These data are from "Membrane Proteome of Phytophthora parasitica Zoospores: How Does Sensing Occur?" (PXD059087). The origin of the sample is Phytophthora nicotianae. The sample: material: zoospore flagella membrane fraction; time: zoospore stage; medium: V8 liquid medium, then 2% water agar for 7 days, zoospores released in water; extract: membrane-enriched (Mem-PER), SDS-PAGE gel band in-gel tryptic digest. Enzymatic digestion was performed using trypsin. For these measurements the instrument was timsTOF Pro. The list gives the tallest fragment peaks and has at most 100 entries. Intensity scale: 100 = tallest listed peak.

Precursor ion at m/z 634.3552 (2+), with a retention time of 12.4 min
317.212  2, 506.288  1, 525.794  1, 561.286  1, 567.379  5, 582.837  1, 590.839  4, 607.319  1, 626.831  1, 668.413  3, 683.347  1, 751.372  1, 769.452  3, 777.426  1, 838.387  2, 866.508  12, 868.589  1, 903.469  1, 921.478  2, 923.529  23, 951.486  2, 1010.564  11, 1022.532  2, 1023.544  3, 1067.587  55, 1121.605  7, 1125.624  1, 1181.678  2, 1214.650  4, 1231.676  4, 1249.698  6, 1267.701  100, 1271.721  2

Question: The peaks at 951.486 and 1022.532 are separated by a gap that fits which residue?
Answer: The spacing of 71.046 matches alanine (A), whose residue mass is 71.037.

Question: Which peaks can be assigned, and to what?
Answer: 317.212 = y3 +AVK, 668.413 = y6 +THL, 769.452 = y7 +T, 866.508 = y8 +P, 923.529 = y9 +G, 1010.564 = y10 +S, 1067.587 = y11 +G, 590.839 = y12++ +L, 951.486 = b10, 1022.532 = b11 +A, 1121.605 = b12 +V, 683.347 = b8-H2O, 1267.701 = precursor

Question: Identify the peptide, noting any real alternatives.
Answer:
* SLGSGPTTHLAVK (confidence 99%)

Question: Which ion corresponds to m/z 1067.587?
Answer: The ion at m/z 1067.587 is y11, corresponding to the last 11 residues (GSGPTTHLAVK), charge 1+.

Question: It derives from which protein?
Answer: AB hydrolase-1 domain-containing protein (L914_17114, W2G1L9), residues 124 to 136 (not unique: other genes encoding it, 2).

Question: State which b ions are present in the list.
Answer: b10, b11 and b12.